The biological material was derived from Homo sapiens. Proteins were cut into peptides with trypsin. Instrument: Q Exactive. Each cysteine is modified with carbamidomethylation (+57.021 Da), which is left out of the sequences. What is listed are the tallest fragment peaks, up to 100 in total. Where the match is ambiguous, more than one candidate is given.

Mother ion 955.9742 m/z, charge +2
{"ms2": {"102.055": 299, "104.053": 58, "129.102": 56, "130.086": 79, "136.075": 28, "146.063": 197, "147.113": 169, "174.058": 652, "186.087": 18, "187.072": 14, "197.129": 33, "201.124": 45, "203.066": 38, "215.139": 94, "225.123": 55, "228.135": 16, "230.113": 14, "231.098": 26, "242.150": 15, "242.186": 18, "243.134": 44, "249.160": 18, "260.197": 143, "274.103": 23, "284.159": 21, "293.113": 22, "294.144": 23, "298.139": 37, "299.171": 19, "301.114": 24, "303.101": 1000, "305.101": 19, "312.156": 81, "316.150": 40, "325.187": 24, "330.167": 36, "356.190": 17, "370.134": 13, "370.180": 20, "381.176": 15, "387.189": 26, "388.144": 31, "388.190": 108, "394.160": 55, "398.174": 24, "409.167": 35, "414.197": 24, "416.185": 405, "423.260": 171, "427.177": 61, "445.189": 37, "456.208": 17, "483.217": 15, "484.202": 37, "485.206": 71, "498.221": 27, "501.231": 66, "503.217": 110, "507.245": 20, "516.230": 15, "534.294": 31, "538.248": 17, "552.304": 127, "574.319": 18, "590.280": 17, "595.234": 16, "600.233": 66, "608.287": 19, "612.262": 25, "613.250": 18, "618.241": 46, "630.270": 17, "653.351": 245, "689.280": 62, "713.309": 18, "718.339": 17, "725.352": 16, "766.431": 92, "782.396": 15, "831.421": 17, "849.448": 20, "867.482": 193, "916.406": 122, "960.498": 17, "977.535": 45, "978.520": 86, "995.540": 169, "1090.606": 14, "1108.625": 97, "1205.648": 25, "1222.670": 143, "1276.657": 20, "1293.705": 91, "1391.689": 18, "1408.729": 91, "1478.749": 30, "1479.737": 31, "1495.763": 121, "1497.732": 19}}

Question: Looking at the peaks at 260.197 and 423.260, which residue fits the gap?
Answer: gap=163.063; residue=tyrosine (Y); residue mass=163.063

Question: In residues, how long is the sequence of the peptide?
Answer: 16 residues.

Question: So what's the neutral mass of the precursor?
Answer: 1909.934 Da; that is (m/z − 1.00728) times 2.

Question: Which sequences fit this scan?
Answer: [Acetyl]-MELSDANLQTLTEYLK
Certainty: secure, 99%

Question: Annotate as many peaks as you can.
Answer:
b2: 303.101
b1: 174.058
b3: 416.185
imm. E: 102.055
y5: 653.351
a1: 146.063
y7: 867.482
y3: 423.260
y1: 147.113
y8: 995.540
y10: 1222.670
y2: 260.197
y4: 552.304
b8: 916.406
y13: 1495.763
b4: 503.217
a3: 388.190
y9: 1108.625
internal TL: 215.139
y6: 766.431
y12: 1408.729
y11: 1293.705
y8-NH3: 978.520
internal ELS-H2O: 312.156
y1-NH3: 130.086
b4-H2O: 485.206
b5-H2O: 600.233
b6: 689.280
imm. M: 104.053
y1-H2O: 129.102
internal TEY: 394.160
internal EL-H2O: 225.123
b5: 618.241
y8-H2O: 977.535
internal LS: 201.124
internal EL: 243.134
internal LSD: 316.150
internal SD: 203.066
internal LSD-H2O: 298.139
internal ELSD: 445.189
internal ELS: 330.167
internal TL-H2O: 197.129
internal SDAN: 388.144
y4-H2O: 534.294
y13-NH3: 1478.749
imm. Y: 136.075
internal TE: 231.098
internal LSDA: 387.189
y10-NH3: 1205.648
b3-H2O: 398.174
internal DAN: 301.114
internal DANL: 414.197
internal SDA: 274.103
internal EY: 293.113
internal LTEY: 507.245
internal ANL: 299.171
internal AN: 186.087
y2-H2O: 242.186
internal NLQ: 356.190
internal NL: 228.135
internal LQ: 242.150
internal QT: 230.113
y9-H2O: 1090.606
internal DA: 187.072

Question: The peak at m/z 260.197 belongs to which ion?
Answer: Ion y2 is the peak at m/z 260.197: the last 2 residues (LK), charge 1+.